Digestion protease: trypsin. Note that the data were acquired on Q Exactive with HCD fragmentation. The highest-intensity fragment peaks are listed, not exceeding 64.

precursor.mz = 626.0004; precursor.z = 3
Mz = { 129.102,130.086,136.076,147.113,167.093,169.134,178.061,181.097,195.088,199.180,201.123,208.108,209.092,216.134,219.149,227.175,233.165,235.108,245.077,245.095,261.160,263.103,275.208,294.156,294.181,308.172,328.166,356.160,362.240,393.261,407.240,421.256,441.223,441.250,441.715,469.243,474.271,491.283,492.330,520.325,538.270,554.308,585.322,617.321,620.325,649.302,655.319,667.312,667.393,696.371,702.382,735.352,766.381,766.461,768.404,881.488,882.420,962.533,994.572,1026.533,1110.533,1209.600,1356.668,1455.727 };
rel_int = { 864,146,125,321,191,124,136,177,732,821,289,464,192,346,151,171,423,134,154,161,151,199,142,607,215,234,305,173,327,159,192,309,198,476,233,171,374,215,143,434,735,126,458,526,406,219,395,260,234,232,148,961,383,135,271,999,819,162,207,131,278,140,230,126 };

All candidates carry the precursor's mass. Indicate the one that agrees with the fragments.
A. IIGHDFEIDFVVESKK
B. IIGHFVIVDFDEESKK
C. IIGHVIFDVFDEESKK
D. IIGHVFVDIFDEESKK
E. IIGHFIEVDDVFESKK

D. Matched b and y fragment ions: 7 for A, 14 for B, 14 for C, 20 for D and 7 for E.

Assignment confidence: very high, 99%
Peaks accounted for:
y1-H2O: 129.102
y1-NH3: 130.086
y1: 147.113
int(GH-CO): 167.093
int(GH): 195.088
a2: 199.180
int(SK): 216.134
b2: 227.175
int(IF-CO): 233.165
int(FD-CO): 235.108
int(DE): 245.077
int(IF): 261.160
int(FD): 263.103
y2: 275.208
int(GHV): 294.156
int(IGH): 308.172
y3: 362.240
a4: 393.261
int(IGHV): 407.240
b4: 421.256
int(GHVF): 441.223
b8++: 441.250
y7++: 441.715
y4: 491.283
a5: 492.330
b5: 520.325
y5: 620.325
b6: 667.393
y6: 735.352
b7: 766.461
b8: 881.488
y7: 882.420
b9: 994.572
y9: 1110.533
y10: 1209.600
y11: 1356.668
y12: 1455.727
Likely co-fragmented peptide: QPFLVEPM[+15.9949]FK [z=2] - y2 294.181, y4 538.270, y5 667.312, y6 766.381, y8 1026.533